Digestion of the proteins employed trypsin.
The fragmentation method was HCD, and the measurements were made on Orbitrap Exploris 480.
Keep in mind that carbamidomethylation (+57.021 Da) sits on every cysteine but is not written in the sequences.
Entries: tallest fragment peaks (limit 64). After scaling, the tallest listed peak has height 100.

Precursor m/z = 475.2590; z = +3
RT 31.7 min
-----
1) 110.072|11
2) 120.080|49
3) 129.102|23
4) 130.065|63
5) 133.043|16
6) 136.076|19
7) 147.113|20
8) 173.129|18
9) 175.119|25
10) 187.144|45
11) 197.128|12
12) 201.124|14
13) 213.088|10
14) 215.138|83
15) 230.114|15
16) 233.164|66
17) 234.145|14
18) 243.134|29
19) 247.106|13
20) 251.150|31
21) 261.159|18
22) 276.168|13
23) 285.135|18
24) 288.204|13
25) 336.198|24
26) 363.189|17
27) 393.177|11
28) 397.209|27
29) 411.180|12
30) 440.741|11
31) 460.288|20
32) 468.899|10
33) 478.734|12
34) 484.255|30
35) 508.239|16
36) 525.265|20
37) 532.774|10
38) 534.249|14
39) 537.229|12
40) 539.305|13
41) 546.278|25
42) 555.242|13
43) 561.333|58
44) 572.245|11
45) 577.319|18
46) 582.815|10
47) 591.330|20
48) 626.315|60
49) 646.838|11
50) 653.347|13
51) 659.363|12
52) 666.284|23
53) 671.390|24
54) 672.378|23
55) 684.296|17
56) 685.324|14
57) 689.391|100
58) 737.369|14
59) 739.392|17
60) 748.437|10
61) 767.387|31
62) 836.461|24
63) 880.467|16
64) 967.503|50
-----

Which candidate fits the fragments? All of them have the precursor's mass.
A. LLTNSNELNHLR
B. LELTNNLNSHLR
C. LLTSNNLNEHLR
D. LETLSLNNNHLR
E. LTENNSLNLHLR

Answer D: LETLSLNNNHLR. Looking at matched b and y ions, we get 3 for A, 6 for B, 2 for C, 11 for D and 3 for E.

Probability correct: 99%
Marked peaks: 175.119 is y1 | 288.204 is y2 | 539.305 is y4 | 653.347 is y5 | 767.387 is y6 | 880.467 is y7 | 440.741 is y7^2 | 967.503 is y8 | 484.255 is y8^2 | 591.330 is y10^2 | 243.134 is b2 | 582.815 is y10-NH3^2 | 646.838 is y11-H2O^2 | 215.138 is a2 | 110.072 is imm. H
Further peaks fit a co-eluting peptide: LHCWSLTQYSK (3+, m/z 474.90): 147.113 is y1 | 234.145 is y2 | 251.150 is b2 | 397.209 is y3 | 411.180 is b3 | 525.265 is y4 | 626.315 is y5 | 684.296 is b5